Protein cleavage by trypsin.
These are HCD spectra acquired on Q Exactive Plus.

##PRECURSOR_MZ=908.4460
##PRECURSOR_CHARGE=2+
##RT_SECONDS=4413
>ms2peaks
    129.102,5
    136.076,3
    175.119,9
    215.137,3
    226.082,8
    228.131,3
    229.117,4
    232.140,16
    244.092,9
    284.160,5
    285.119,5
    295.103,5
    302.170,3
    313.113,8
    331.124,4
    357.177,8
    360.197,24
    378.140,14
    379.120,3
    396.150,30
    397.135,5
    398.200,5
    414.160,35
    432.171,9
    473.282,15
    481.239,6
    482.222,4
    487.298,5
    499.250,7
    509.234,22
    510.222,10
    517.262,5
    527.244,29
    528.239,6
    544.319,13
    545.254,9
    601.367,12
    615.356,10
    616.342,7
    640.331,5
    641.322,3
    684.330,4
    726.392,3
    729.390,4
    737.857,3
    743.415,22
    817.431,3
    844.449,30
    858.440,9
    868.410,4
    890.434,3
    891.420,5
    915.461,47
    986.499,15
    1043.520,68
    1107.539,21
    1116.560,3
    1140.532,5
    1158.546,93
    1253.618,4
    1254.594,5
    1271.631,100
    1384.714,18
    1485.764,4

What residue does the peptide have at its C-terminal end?
Arginine [R].

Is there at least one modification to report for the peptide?
No, nothing to report.

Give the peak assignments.
- y_1, 175.119
- internal-TI, 215.137
- b_2-18, 226.082
- internal-ID, 229.117
- y_2, 232.140
- b_2, 244.092
- internal-STI-18, 284.160
- internal-STI, 302.170
- b_3-18, 313.113
- b_3, 331.124
- internal-IDGA, 357.177
- y_3, 360.197
- b_4-18, 414.160
- b_4, 432.171
- y_4, 473.282
- a_5, 517.262
- b_5-18, 527.244
- y_5, 544.319
- b_5, 545.254
- y_6, 615.356
- b_6-18, 640.331
- y_7-17, 726.392
- y_7, 743.415
- y_8, 858.440
- y_9, 915.461
- y_10, 986.499
- y_11, 1043.520
- y_12-18, 1140.532
- y_12, 1158.546
- y_13-18, 1253.618
- y_13-17, 1254.594
- y_13, 1271.631
- y_14, 1384.714
- y_15, 1485.764

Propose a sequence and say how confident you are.
ENSTIIDGAGDQAAIQGR
Estimated confidence: confident, 99%

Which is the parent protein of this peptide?
Chaperonin GroEL 1 (groEL1, Q9KNR7), residues 328 to 345.

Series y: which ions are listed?
y1, y2, y3, y4, y5, y6, y7, y8, y9, y10, y11, y12, y13, y14 and y15.

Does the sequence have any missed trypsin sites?
No site was missed.

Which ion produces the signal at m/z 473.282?
The signal at m/z 473.282 is annotated y_4: the last 4 residues (IQGR), charge 1+.